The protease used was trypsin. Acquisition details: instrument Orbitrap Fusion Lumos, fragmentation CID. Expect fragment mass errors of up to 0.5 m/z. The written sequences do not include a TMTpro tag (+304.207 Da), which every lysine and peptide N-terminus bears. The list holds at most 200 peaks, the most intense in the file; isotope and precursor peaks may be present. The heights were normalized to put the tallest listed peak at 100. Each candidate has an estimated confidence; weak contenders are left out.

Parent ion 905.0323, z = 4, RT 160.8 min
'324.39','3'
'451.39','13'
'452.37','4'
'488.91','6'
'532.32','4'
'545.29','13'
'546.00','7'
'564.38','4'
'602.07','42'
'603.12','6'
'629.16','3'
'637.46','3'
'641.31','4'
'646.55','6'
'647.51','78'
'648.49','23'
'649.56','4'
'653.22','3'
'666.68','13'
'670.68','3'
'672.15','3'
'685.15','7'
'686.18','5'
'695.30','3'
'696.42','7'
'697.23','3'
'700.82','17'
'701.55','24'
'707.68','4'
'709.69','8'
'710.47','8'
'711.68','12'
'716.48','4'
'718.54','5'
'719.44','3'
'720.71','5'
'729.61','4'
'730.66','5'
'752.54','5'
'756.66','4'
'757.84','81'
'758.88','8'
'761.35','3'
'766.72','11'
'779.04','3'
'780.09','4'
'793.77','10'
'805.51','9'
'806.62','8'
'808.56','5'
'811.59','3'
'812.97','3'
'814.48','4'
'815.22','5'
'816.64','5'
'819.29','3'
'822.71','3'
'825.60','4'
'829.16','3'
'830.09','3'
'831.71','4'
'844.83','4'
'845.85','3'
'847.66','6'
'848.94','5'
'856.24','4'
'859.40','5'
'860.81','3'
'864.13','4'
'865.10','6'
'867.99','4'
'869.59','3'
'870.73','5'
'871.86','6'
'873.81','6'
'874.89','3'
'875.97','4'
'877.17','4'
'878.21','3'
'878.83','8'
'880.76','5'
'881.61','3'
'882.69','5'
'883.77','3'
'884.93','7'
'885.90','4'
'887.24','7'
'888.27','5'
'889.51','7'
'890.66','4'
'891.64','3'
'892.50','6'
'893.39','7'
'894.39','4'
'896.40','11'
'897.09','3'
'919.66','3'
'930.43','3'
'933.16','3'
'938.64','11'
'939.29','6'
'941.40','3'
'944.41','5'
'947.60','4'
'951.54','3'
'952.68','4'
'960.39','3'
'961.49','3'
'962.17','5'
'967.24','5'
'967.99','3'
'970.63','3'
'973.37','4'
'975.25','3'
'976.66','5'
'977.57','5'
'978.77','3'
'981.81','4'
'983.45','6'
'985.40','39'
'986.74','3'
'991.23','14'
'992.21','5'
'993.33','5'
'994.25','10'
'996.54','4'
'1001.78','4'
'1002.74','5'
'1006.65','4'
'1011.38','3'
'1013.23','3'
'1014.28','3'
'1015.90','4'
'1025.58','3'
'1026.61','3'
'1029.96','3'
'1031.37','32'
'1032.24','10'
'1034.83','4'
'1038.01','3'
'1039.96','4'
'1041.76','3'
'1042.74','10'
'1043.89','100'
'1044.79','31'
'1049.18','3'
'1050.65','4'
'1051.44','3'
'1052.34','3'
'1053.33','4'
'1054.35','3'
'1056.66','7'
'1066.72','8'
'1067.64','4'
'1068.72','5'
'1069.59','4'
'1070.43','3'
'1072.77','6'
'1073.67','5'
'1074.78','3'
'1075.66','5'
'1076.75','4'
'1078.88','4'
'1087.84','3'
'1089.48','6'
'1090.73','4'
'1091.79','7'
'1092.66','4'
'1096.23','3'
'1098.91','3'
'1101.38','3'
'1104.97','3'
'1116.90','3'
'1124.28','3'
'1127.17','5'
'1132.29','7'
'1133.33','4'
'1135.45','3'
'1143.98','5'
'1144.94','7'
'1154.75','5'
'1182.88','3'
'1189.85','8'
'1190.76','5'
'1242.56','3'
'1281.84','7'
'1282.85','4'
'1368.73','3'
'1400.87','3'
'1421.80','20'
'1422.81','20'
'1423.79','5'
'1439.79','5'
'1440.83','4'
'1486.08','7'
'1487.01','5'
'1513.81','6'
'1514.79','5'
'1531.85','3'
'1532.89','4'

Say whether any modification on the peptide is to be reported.
None.

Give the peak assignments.
451.39 (y1), 647.51 (y3), 718.54 (y4), 805.51 (y5), 1043.89 (y14++), 716.48 (b4), 976.66 (b6), 545.29 (b7++), 602.07 (b8++), 1531.85 (b11), 766.72 (b11++), 1031.37 (b13++), 701.55 (y4-NH3), 452.37 (y1 isotope), 648.49 (y3 isotope), 1532.89 (b11 isotope)

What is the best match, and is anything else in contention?
* LQGIMELIESIPKPEPVTEVSAPVK - 0.99

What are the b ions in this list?
b4, b6, b7, b8, b11 and b13.